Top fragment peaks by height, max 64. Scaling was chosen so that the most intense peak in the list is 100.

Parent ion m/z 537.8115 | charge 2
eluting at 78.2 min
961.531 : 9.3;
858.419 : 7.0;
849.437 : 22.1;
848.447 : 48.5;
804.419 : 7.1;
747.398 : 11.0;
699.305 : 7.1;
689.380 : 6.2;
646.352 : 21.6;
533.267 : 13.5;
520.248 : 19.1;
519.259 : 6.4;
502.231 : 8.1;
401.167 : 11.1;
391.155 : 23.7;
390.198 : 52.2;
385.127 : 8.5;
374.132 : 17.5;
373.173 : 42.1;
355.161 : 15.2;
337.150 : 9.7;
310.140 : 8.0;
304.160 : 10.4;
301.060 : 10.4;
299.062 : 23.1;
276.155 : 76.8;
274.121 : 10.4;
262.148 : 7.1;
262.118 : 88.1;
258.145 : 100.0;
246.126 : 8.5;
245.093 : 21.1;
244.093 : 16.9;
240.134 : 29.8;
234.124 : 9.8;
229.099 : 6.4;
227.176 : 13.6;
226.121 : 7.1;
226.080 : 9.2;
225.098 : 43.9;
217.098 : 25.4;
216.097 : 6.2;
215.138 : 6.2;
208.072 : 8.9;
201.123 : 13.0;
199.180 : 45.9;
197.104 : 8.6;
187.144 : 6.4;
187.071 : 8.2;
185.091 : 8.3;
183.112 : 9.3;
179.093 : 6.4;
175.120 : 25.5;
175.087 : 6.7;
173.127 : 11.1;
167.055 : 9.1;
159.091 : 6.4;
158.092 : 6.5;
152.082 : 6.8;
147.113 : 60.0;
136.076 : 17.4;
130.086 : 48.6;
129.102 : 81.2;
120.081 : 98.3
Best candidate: LLTTLTQER (confidence 0.90)
Molecular formula: C46H83N13O16
Mass error: +0.3 ppm
Backbone bonds with an ion: 7 of 8
Protein match: Eukaryotic translation initiation factor 5B (KXV57_009449, A0A8H4ICF4)
Species: Aspergillus fumigatus
Neutral mass: 1073.608 Da
Stretches of unproven order: T6-Q7
Assigned peaks:
961.531 : 9.3 (y8);
858.419 : 7.0 (none);
849.437 : 22.1 (none);
848.447 : 48.5 (y7);
804.419 : 7.1 (none);
747.398 : 11.0 (y6);
699.305 : 7.1 (none);
689.380 : 6.2 (none);
646.352 : 21.6 (y5);
533.267 : 13.5 (y4);
520.248 : 19.1 (none);
519.259 : 6.4 (none);
502.231 : 8.1 (none);
401.167 : 11.1 (none);
391.155 : 23.7 (none);
390.198 : 52.2 (none);
385.127 : 8.5 (none);
374.132 : 17.5 (none);
373.173 : 42.1 (none);
355.161 : 15.2 (none);
337.150 : 9.7 (none);
310.140 : 8.0 (none);
304.160 : 10.4 (y2);
301.060 : 10.4 (none);
299.062 : 23.1 (none);
276.155 : 76.8 (none);
274.121 : 10.4 (none);
262.148 : 7.1 (none);
262.118 : 88.1 (none);
258.145 : 100.0 (none);
246.126 : 8.5 (none);
245.093 : 21.1 (none);
244.093 : 16.9 (none);
240.134 : 29.8 (none);
234.124 : 9.8 (none);
229.099 : 6.4 (none);
227.176 : 13.6 (b2);
226.121 : 7.1 (none);
226.080 : 9.2 (none);
225.098 : 43.9 (none);
217.098 : 25.4 (none);
216.097 : 6.2 (none);
215.138 : 6.2 (none);
208.072 : 8.9 (none);
201.123 : 13.0 (none);
199.180 : 45.9 (a2);
197.104 : 8.6 (none);
187.144 : 6.4 (none);
187.071 : 8.2 (none);
185.091 : 8.3 (none);
183.112 : 9.3 (none);
179.093 : 6.4 (none);
175.120 : 25.5 (y1);
175.087 : 6.7 (none);
173.127 : 11.1 (none);
167.055 : 9.1 (none);
159.091 : 6.4 (none);
158.092 : 6.5 (y1-17);
152.082 : 6.8 (none);
147.113 : 60.0 (none);
136.076 : 17.4 (none);
130.086 : 48.6 (none);
129.102 : 81.2 (none);
120.081 : 98.3 (none)

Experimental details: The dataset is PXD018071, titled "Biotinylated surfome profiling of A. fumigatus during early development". The biological source of the sample is Aspergillus fumigatus CEA10. Sample details: strain: CEA10; extract: SDS buffer extract. Proteolysis was carried out with trypsin. The mass spectrometer used for acquisition was Q Exactive HF.